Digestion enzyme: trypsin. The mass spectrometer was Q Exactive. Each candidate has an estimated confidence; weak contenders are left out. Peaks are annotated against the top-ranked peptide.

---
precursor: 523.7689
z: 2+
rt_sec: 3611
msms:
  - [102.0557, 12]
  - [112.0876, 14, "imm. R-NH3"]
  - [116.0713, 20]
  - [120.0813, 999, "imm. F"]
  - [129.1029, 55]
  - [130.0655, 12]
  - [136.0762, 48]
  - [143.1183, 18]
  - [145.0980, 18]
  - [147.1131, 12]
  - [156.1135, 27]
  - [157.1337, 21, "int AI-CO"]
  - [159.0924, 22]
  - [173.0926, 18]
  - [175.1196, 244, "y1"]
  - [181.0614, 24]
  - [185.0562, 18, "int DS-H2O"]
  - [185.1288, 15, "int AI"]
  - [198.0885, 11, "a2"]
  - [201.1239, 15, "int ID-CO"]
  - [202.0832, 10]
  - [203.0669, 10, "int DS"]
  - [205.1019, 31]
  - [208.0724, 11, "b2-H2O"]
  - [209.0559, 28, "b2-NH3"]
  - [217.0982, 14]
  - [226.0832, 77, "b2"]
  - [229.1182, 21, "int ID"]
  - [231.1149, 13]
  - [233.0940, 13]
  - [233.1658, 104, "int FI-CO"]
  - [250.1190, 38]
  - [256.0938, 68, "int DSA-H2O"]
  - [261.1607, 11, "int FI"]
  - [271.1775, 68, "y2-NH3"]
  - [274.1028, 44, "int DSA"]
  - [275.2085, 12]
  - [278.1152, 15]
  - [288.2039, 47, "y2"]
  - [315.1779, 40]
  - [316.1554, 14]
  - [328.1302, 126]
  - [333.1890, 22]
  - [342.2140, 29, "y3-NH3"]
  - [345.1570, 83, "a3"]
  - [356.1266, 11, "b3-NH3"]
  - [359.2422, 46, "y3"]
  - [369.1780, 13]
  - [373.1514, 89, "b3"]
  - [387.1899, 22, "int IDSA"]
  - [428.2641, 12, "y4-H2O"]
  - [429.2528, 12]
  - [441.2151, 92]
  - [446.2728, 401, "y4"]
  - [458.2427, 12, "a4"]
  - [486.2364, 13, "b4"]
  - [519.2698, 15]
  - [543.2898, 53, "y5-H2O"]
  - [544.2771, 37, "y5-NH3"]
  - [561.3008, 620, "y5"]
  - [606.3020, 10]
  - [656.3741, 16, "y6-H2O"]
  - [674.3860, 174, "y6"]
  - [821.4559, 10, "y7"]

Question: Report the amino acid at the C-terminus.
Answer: R, that is, arginine.

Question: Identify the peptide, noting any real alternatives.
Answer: [Gln->pyro-Glu]-QNFIDSAIR - very strong, 99%

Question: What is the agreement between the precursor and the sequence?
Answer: Expected m/z 523.7669; deviation +3.8 ppm.